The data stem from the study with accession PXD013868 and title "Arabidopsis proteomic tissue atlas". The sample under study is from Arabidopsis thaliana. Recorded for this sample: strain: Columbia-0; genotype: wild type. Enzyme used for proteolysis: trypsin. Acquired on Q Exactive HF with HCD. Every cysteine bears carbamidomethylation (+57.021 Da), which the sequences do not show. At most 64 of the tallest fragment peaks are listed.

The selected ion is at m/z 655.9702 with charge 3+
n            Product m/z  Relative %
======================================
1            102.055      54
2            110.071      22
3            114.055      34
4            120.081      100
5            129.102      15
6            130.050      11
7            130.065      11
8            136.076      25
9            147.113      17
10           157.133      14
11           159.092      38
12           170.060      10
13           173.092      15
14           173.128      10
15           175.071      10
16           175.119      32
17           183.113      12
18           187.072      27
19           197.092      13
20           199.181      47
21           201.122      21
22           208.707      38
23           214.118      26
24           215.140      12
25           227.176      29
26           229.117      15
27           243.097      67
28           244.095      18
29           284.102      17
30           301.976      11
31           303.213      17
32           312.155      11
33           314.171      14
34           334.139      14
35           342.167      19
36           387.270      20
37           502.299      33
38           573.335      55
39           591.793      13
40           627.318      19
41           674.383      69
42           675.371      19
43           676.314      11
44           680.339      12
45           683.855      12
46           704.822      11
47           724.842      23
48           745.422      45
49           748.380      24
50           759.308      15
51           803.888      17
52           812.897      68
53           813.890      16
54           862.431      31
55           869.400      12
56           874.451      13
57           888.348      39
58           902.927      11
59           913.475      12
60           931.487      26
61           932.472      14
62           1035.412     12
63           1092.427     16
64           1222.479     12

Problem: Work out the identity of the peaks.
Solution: 175.119 [y1 +R]; 387.270 [y3 +VI]; 502.299 [y4 +D]; 573.335 [y5 +A]; 674.383 [y6 +T]; 745.422 [y7 +A]; 874.451 [y8 +E]; 931.487 [y9 +G]; 759.308 [b7]; 888.348 [b8 +E]; 1035.412 [b9 +F]; 1092.427 [b10 +G]; 913.475 [y9-18]; 175.071 [a2]; 334.139 [int. EFG]; 102.055 [imm. E]; 110.071 [imm. H]; 120.081 [imm. F]

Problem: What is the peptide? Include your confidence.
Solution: DSSAHNFEFGEATADVIR 99%

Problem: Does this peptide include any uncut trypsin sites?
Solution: No site was missed.